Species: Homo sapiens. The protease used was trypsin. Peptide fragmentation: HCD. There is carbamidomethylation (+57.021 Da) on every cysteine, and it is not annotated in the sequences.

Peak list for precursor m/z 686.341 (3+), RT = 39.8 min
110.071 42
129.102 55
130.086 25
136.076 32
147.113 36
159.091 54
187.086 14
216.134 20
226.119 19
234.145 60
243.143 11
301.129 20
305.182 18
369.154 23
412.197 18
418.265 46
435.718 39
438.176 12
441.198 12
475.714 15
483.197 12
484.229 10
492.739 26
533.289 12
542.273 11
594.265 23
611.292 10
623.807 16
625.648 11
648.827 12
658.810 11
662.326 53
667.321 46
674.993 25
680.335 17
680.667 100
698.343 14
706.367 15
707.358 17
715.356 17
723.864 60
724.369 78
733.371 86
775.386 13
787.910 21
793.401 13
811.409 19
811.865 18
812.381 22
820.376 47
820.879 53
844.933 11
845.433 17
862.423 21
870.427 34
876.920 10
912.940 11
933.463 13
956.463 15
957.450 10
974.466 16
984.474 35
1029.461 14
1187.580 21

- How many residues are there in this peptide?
  Residue count: 18.

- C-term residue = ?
  Lysine, written K.

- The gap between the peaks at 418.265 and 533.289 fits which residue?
  The match is aspartate (D): gap 115.024, residue mass 115.027.

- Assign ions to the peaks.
  147.113 y1; 234.145 y2; 305.182 y3; 418.265 y4; 533.289 y5; 733.371 y7; 870.427 y8; 435.718 y8++; 984.474 y9; 492.739 y9++; 542.273 y10++; 623.807 y11++; 667.321 y12++; 723.864 y13++; 787.910 y14++; 844.933 y15++; 625.648 y16+++; 369.154 b3; 483.197 b4; 611.292 b5; 724.369 b6; 811.409 b7; 974.466 b8; 1187.580 b10; 698.343 b12++; 820.376 b14++; 876.920 b15++; 129.102 y1-H2O; 130.086 y1-NH3; 216.134 y2-H2O; 715.356 y7-H2O; 484.229 y9-NH3++; 658.810 y12-NH3++; 594.265 b5-NH3; 706.367 b6-H2O; 793.401 b7-H2O; 956.463 b8-H2O; 957.450 b8-NH3; 811.865 b14-NH3++; 680.335 precursor-H2O+++; 680.667 precursor-NH3+++; 243.143 int. NK; 301.129 int. WN; 110.071 Imm-H; 136.076 Imm-Y; 159.091 Imm-W; 820.879 b14++ isotope; 845.433 y15++ isotope

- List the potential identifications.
  [-17.0265]-QAWNKLSYVNHAEDLASK [99%]